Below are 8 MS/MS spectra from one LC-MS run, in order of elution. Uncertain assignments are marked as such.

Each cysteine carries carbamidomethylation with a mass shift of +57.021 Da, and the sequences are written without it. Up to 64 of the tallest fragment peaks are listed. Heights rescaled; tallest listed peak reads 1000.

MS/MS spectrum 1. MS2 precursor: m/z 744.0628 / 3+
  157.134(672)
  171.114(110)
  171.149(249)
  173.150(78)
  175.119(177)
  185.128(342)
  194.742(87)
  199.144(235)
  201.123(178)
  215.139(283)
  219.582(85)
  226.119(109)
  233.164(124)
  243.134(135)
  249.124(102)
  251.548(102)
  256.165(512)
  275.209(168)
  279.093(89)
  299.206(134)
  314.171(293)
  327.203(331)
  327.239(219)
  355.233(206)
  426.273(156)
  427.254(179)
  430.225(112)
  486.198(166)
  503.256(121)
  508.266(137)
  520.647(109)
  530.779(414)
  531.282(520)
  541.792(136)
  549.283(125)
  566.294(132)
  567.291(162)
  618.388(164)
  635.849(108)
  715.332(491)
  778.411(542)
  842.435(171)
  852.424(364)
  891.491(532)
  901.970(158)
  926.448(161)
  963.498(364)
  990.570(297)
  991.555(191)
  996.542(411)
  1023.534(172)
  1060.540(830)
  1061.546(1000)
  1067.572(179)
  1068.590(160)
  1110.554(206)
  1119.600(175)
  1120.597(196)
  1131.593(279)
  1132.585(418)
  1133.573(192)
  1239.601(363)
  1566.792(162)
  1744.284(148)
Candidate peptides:
#1 AIELVHGENFEVLCETIKK isolated at M+1 | 0.99
Fragment annotation: 275.21 [y2] | 618.39 [y5] | 778.41 [y6] | 891.49 [y7] | 990.57 [y8] | 1119.60 [y9] | 1566.79 [y13] | 852.42 [y14++] | 901.97 [y15++] | 185.13 [b2] | 314.17 [b3] | 427.25 [b4] | 963.50 [b9] | 1110.55 [b10] | 1239.60 [b11] | 157.13 [a2] | 1120.60 [y9 isotope]

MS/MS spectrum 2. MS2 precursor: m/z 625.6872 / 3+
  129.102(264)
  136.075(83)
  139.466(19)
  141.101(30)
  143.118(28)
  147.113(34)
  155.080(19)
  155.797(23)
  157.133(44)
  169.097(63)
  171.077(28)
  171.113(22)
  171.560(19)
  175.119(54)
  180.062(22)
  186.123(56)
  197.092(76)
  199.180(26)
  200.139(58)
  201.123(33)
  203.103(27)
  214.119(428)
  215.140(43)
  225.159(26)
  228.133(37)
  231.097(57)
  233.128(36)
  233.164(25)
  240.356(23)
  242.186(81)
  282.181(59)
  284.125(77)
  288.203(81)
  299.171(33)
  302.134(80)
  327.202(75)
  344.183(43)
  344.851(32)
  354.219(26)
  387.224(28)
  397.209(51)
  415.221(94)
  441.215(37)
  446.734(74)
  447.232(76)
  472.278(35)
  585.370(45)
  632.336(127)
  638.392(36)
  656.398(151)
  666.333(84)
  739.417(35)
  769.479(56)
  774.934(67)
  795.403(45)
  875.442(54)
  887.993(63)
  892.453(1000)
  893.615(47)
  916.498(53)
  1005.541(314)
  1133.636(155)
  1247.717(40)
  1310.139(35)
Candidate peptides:
#1 VNIATELKIPYSQELR isolated at M+1 | 0.99
Fragment annotation: 175.12 [y1] | 288.20 [y2] | 632.34 [y5] | 795.40 [y6] | 892.45 [y7] | 446.73 [y7++] | 1005.54 [y8] | 1133.64 [y9] | 887.99 [y15++] | 214.12 [b2] | 327.20 [b3] | 197.09 [b2-NH3] | 186.12 [a2] | 200.14 [int(NI-CO)] | 203.10 [int(TE-CO)] | 228.13 [int(NI)] | 231.10 [int(TE)] | 242.19 [int(LK)] | 284.13 [int(ATE-H2O)] | 299.17 [int(NIA)] | 302.13 [int(ATE)] | 344.18 [int(TEL)] | 415.22 [int(IATE)] | 472.28 [int(TELK)] | 136.08 [imm Y] | 447.23 [y7++ isotope]

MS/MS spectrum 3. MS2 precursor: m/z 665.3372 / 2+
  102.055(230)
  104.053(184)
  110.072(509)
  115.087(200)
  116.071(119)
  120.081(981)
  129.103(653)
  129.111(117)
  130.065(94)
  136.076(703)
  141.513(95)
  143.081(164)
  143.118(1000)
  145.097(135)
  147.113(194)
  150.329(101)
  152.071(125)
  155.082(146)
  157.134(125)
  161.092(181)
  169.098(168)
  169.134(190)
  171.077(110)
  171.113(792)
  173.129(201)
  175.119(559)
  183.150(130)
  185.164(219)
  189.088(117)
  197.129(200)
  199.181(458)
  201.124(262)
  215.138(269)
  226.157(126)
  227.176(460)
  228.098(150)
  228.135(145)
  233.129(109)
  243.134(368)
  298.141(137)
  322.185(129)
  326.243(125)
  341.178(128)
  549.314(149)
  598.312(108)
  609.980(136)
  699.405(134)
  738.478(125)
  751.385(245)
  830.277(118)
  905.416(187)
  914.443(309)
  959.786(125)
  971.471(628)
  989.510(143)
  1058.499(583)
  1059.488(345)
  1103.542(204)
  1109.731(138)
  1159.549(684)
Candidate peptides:
#1 AVTSGYW(ox)NLFR | 0.90
Fragment annotation: 175.12 [y1] | 322.19 [y2] | 549.31 [y4] | 751.39 [y5] | 914.44 [y6] | 971.47 [y7] | 1058.50 [y8] | 1159.55 [y9] | 171.11 [b2] | 341.18 [b4-H2O] | 143.12 [a2] | 161.09 [int(TS-CO)] | 171.08 [int(TS-H2O)] | 173.13 [int(VT-CO)] | 189.09 [int(TS)] | 201.12 [int(VT)] | 228.14 [int(NL)] | 120.08 [imm F] | 129.11 [imm R] | 136.08 [imm Y]

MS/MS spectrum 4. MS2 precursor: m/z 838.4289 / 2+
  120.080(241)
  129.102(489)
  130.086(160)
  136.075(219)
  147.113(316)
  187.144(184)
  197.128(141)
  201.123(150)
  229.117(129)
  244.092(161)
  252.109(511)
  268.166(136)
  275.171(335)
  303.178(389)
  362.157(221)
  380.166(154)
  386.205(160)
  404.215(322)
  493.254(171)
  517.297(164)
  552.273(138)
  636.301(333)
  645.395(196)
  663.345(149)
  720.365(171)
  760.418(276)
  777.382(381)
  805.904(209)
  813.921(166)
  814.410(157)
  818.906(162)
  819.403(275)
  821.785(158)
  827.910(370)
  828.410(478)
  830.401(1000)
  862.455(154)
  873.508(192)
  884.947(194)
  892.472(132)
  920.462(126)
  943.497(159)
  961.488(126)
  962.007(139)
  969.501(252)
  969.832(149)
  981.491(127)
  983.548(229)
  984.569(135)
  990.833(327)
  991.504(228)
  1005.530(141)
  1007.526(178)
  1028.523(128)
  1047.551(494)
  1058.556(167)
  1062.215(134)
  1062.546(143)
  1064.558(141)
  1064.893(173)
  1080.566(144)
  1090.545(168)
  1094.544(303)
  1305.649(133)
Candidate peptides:
#1 LDQDGVGQLIAM(ox)AAEK isolated at M+1 | 0.55
Fragment annotation: 147.11 [y1] | 636.30 [y6] | 862.46 [y8] | 1047.55 [y10] | 229.12 [b2] | 129.10 [y1-H2O] | 130.09 [y1-NH3] | 983.55 [y10-CH4SO] | 201.12 [a2]

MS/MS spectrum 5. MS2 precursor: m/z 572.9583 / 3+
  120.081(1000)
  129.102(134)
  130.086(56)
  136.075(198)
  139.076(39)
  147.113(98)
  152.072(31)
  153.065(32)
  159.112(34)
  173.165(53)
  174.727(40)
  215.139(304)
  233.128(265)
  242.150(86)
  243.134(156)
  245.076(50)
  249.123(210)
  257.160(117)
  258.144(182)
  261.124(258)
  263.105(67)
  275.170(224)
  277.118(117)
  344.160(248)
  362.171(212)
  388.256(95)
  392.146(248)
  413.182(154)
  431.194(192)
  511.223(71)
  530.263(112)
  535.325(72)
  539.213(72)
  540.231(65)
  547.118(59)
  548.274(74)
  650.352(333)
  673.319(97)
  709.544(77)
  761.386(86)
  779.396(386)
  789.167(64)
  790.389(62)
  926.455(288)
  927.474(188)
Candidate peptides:
#1 IEPYTSVFEDFIQK isolated at M+1 | 0.99
Fragment annotation: 147.11 [y1] | 275.17 [y2] | 388.26 [y3] | 535.33 [y4] | 650.35 [y5] | 779.40 [y6] | 926.46 [y7] | 243.13 [b2] | 790.39 [b7] | 129.10 [y1-H2O] | 130.09 [y1-NH3] | 257.16 [y2-H2O] | 258.14 [y2-NH3] | 761.39 [y6-H2O] | 548.27 [y9-NH3++] | 673.32 [b6-H2O] | 215.14 [a2] | 233.13 [int(PY-CO)] | 242.15 [int(IQ)] | 245.08 [int(ED)] | 249.12 [int(FE-CO)] | 261.12 [int(PY)] | 263.11 [int(DF)] | 277.12 [int(FE)] | 344.16 [int(PYT-H2O)] | 362.17 [int(PYT)] | 392.15 [int(FED)] | 539.21 [int(FEDF)] | 120.08 [imm F] | 136.08 [imm Y]

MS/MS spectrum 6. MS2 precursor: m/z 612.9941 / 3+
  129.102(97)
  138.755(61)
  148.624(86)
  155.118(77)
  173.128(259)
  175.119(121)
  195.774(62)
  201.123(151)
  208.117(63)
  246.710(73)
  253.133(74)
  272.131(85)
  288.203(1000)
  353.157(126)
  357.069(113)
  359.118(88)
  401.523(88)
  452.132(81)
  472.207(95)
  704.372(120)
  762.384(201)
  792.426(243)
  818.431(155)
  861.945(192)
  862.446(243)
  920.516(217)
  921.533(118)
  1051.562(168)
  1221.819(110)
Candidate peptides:
#1 LSLDNELMKEFLDIR isolated at M+1 | 0.99
Fragment annotation: 175.12 [y1] | 288.20 [y2] | 792.43 [y6] | 920.52 [y7] | 1051.56 [y8] | 704.37 [y11++] | 818.43 [y13++] | 861.95 [y14++] | 201.12 [b2] | 173.13 [a2] | 359.12 [int(DNE)] | 472.21 [int(LDNE)] | 862.45 [y14++ isotope]

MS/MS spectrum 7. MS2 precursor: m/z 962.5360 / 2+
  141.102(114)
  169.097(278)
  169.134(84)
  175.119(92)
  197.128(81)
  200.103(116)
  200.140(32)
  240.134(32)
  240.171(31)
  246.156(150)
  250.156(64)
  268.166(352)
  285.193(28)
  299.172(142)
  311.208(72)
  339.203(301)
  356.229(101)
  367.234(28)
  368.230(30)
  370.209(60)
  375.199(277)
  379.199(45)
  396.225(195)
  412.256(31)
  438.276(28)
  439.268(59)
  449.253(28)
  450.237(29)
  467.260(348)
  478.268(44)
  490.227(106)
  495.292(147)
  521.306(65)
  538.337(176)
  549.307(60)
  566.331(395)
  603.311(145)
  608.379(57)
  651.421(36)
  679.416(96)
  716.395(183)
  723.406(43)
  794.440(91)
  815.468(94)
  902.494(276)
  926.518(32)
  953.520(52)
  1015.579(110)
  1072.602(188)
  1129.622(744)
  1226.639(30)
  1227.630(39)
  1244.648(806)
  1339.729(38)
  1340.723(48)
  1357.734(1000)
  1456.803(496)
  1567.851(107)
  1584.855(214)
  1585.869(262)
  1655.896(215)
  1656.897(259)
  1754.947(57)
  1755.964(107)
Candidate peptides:
#1 APVAQVLDGGLSVIIDEAR isolated at M+1 | 0.99
Fragment annotation: 175.12 [y1] | 246.16 [y2] | 375.20 [y3] | 490.23 [y4] | 603.31 [y5] | 716.40 [y6] | 815.47 [y7] | 902.49 [y8] | 1015.58 [y9] | 1072.60 [y10] | 1129.62 [y11] | 1244.65 [y12] | 1357.73 [y13] | 1456.80 [y14] | 1584.86 [y15] | 1655.90 [y16] | 926.52 [y18++] | 169.10 [b2] | 268.17 [b3] | 339.20 [b4] | 467.26 [b5] | 566.33 [b6] | 679.42 [b7] | 794.44 [b8] | 1226.64 [y12-H2O] | 1227.63 [y12-NH3] | 1339.73 [y13-H2O] | 250.16 [b3-H2O] | 449.25 [b5-H2O] | 450.24 [b5-NH3] | 549.31 [b6-NH3] | 141.10 [a2] | 240.17 [a3] | 311.21 [a4] | 439.27 [a5] | 538.34 [a6] | 651.42 [a7] | 953.52 [parent-NH3++] | 169.13 [int(PV-CO)] | 197.13 [int(PV)] | 200.10 [int(AQ)] | 299.17 [int(VAQ)] | 396.23 [int(PVAQ)] | 412.26 [int(AQVL)] | 495.29 [int(PVAQV)] | 608.38 [int(PVAQVL)] | 1340.72 [y13-H2O isotope] | 1585.87 [y15 isotope] | 1656.90 [y16 isotope]

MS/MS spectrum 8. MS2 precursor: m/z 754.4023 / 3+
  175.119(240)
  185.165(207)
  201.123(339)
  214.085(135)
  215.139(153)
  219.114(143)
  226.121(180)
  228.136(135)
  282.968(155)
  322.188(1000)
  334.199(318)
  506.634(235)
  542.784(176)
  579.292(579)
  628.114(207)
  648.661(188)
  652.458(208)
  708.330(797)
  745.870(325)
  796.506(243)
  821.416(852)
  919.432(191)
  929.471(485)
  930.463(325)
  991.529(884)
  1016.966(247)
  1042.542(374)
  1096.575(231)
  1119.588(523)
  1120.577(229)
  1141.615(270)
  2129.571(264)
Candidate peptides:
#1 VTKENELDLVQGLLEAADFR isolated at M+1 | 0.99
Fragment annotation: 175.12 [y1] | 322.19 [y2] | 219.11 [y3++] | 579.29 [y5] | 708.33 [y6] | 821.42 [y7] | 991.53 [y9] | 1119.59 [y10] | 201.12 [b2] | 929.47 [b8] | 1042.54 [b9] | 1141.62 [b10] | 228.14 [int(VQ)]

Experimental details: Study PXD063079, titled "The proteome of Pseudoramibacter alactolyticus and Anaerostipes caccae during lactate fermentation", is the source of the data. Organisms in this study: Anaerostipes caccae and Pseudoramibacter alactolyticus. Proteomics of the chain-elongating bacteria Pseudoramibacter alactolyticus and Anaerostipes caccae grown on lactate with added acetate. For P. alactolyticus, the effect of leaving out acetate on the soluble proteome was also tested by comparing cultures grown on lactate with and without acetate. Mid-exponential cell pellets lysed by bead beating in deoxycholate/B-PER, TCA precipitation, reduction/alkylation, trypsin digestion, C18 tip cleanup; label-free nanoLC-MS/MS on Q Exactive, C18, positive mode, Top10 DDA. Sample details: material: cells; time: mid-exponential phase. Proteolytic enzyme: trypsin. The spectra come from Q Exactive, and fragmentation was by HCD.